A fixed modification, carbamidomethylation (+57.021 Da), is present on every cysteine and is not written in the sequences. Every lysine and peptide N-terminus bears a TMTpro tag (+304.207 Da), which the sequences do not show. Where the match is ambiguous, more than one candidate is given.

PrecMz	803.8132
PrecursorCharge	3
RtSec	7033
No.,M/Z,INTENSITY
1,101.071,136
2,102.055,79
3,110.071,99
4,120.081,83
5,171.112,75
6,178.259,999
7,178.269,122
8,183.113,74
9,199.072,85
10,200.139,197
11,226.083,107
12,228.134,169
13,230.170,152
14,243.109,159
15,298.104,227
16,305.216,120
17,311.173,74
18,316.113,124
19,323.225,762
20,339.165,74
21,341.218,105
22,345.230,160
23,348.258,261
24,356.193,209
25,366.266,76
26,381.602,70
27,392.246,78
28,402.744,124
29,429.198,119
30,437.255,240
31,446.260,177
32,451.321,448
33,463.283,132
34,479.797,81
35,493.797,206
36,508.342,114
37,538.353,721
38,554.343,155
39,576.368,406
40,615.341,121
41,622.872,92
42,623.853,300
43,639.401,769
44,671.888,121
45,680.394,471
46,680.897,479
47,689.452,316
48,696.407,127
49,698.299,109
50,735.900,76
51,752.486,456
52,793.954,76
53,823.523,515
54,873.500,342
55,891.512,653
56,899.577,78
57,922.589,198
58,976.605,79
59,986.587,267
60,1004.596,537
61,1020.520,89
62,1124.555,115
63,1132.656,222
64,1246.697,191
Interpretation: SALLDSIQNLQVALTSK
Probability correct: 99%
Elemental formula: C94[13C]14H187N23[15N]4O33 | Calculated mass: 2408.4136 Da | Backbone bonds with an ion: 14 of 16 | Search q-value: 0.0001 | Source protein: Collagen alpha-3(VI) chain (Col6a3, E9PWQ3) | Organism: Mus musculus
Assignments: Imm-Q = 101.07, int. VA = 171.11, int. NL-CO = 200.14, int. NL = 228.13, int. QN = 243.11, intact tag = 305.22, int. LQV = 341.22, int. IQN = 356.19, b1 = 392.25, y1 = 451.32, b2 = 463.28, y2 = 538.35, b3 = 576.37, y3 = 639.40, b4 = 689.45, y4 = 752.49, y5 = 823.52, b6-H2O = 873.50, b6 = 891.51, y6 = 922.59, a7 = 976.61, b7-H2O = 986.59, b7 = 1004.60, b8 = 1132.66, b9 = 1246.70

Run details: Taxonomy: Mus musculus. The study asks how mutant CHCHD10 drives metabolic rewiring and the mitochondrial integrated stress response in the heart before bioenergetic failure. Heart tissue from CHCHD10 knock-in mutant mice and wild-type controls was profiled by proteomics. Recorded for this sample: material: heart. Protease used: trypsin. For these measurements the instrument was Orbitrap Fusion Lumos and fragmentation was done by HCD.